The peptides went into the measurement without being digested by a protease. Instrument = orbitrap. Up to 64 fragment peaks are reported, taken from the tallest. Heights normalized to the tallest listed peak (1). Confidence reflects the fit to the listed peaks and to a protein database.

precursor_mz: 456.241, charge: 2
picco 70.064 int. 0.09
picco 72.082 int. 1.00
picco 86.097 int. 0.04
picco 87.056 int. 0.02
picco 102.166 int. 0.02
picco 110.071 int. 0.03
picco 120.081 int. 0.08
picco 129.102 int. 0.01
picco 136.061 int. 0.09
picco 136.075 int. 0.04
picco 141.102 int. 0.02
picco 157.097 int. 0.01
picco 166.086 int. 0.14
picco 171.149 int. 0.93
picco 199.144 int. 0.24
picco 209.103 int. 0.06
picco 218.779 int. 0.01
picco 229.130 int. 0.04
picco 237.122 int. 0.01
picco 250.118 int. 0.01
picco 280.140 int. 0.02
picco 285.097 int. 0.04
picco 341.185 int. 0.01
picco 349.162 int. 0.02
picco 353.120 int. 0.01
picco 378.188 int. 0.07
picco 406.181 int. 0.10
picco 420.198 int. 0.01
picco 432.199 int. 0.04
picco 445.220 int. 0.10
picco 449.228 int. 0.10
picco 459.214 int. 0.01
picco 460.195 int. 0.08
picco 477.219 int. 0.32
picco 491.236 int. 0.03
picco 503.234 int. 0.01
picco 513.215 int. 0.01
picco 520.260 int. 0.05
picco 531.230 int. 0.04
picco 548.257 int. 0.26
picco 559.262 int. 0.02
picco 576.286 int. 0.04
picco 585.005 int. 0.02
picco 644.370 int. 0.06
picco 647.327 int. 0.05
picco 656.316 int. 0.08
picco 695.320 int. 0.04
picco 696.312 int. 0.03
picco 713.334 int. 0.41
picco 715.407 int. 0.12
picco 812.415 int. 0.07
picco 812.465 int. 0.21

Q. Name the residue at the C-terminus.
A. Phenylalanine, symbol F.

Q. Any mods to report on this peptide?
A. None to report.

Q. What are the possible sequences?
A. VVGPNHAAF
Conf.: 99%
Next best: nothing close

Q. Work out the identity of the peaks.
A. imm P (70.064) | imm V (72.082) | imm N (87.056) | imm H (110.071) | imm F (120.081) | internal VG-CO (129.102) | internal VG (157.097) | y1 (166.086) | a2 (171.149) | b2 (199.144) | internal HA (209.103) | y2 (237.122) | internal HAA (280.140) | internal PNH (349.162) | internal GPNH (406.181) | internal PNHA (420.198) | y4 (445.220) | internal PNHAA (491.236) | y5 (559.262) | y6 (656.316) | y7-NH3 (696.312) | y7 (713.334)

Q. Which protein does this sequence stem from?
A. E3 ubiquitin-protein ligase UBR5 (UBR5, O95071), residues 52 to 60.

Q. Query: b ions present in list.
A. b2.

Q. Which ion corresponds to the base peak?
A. The peak at m/z 72.082 is imm V: the immonium ion of valine.

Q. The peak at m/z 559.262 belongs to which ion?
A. m/z 559.262 is identified as y5, representing the last 5 residues (NHAAF), charge 1+.